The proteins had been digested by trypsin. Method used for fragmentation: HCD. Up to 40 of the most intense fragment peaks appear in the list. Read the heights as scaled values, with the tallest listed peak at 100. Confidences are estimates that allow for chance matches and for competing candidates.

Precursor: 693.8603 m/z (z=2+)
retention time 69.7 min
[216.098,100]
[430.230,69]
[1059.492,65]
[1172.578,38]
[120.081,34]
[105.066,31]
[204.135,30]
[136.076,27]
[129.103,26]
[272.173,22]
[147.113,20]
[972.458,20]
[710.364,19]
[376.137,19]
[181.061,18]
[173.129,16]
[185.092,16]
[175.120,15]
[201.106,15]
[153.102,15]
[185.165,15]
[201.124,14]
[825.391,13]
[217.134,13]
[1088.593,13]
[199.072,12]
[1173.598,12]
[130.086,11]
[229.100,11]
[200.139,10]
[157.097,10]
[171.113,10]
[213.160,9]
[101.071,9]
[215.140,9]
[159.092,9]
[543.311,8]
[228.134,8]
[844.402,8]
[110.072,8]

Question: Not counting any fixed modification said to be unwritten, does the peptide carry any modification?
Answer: Yes, namely oxidation on M3.

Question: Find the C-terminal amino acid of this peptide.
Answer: K (lysine).

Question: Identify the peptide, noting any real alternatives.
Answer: PMM[Oxidation]LQNLLPEGK (prob. 0.98)

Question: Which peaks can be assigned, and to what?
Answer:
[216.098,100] ?
[430.230,69] y4
[1059.492,65] ?
[1172.578,38] ?
[120.081,34] ?
[105.066,31] ?
[204.135,30] y2
[136.076,27] ?
[129.103,26] y1-18
[272.173,22] ?
[147.113,20] y1
[972.458,20] ?
[710.364,19] ?
[376.137,19] b3
[181.061,18] ?
[173.129,16] ?
[185.092,16] ?
[175.120,15] ?
[201.106,15] a2
[153.102,15] ?
[185.165,15] ?
[201.124,14] ?
[825.391,13] ?
[217.134,13] ?
[1088.593,13] ?
[199.072,12] ?
[1173.598,12] ?
[130.086,11] y1-17
[229.100,11] b2
[200.139,10] ?
[157.097,10] ?
[171.113,10] ?
[213.160,9] ?
[101.071,9] imm Q
[215.140,9] ?
[159.092,9] ?
[543.311,8] y5
[228.134,8] ?
[844.402,8] b7
[110.072,8] ?

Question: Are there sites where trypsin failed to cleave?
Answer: No site was missed.

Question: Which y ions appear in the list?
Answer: y1, y2, y4 and y5.